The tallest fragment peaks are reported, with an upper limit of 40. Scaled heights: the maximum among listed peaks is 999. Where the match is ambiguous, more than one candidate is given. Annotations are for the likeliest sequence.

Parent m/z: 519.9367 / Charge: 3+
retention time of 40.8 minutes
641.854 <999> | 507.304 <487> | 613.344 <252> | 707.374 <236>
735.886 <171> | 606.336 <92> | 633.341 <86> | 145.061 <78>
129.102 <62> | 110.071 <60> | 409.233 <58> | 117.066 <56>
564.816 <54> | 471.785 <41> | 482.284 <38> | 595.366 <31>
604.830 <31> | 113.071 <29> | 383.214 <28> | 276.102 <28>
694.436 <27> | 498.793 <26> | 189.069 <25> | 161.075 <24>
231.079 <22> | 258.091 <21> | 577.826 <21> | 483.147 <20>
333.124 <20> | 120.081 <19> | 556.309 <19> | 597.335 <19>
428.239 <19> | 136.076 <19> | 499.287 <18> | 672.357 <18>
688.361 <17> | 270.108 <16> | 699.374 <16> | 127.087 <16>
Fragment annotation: y_3 +HRA at 383.214, y_4 +V at 482.284, y_5 +L at 595.366, y_6 +V at 694.436, y_8²⁺ +YR at 507.304, y_9²⁺ +D at 564.816, y_10²⁺ +P at 613.344, y_11²⁺ +G at 641.854, y_11³⁺ at 428.239, y_12²⁺ +M at 707.374, y_13²⁺ +G at 735.886, b_2 +SG at 145.061, b_3 +M at 276.102, b_4 +G at 333.124, y_8-NH3²⁺ at 498.793, y_9-NH3²⁺ at 556.309, y_10-NH3²⁺ at 604.830, y_11-NH3²⁺ at 633.341, b_3-H2O at 258.091, a_2 at 117.066, internal GM-CO at 161.075, internal GM at 189.069, internal GPD at 270.108, immonium H at 110.071, immonium Y at 136.076
First choice: SGMGPDYRVLVHRA
Confidence: 99%
Elemental formula: C67H108N22O19S; Mass error: +0.1 ppm; Bond coverage: 10 of 13; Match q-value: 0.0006; Protein match: Proteasome subunit alpha type-2 (PSMA2, P25787); Protein positions: 77-90; Neutral mass: 1556.788 Da; Order taken from the database: Y7-R8, H12-A14

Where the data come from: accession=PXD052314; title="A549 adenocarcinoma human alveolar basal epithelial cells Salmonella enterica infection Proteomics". The study covers Escherichia coli and Homo sapiens. Recorded for this sample: strain: A549; material: cells. Measurement was carried out with no protease digestion. The peptide ions were fragmented by HCD; the mass spectrometer was Orbitrap Exploris 480.